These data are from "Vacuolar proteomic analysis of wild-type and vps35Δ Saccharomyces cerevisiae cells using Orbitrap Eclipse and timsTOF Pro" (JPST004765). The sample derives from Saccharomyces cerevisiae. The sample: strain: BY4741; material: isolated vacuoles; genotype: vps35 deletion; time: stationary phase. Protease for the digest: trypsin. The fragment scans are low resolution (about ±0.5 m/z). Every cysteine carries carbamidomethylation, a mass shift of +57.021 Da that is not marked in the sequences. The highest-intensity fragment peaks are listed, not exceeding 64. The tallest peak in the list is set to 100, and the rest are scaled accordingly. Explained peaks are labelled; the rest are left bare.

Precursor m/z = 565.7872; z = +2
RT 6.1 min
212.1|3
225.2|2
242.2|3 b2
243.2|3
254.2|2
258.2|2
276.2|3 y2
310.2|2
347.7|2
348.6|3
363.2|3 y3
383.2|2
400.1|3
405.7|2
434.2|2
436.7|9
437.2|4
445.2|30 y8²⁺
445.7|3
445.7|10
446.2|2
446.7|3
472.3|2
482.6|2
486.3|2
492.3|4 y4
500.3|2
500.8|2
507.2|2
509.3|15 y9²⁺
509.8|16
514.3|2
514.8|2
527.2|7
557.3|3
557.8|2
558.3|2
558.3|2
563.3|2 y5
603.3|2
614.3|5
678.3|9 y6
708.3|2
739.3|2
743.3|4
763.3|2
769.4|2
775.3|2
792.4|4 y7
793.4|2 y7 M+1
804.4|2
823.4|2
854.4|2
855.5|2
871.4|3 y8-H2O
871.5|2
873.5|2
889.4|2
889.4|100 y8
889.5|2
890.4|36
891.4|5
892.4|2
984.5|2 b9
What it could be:
1. LKPNDAESEK (very high)
Chemical formula: C47H79N13O19
Theoretical neutral mass: 1129.5615 Da
Share of listed intensity explained: 50%
Bond coverage: 9 of 9
Protein match: Pyruvate decarboxylase isozyme 1 (PDC1, P06169)
Protein's organism: Saccharomyces cerevisiae
Neutral mass: 1129.560 Da
Order not fixed by the main ion series: none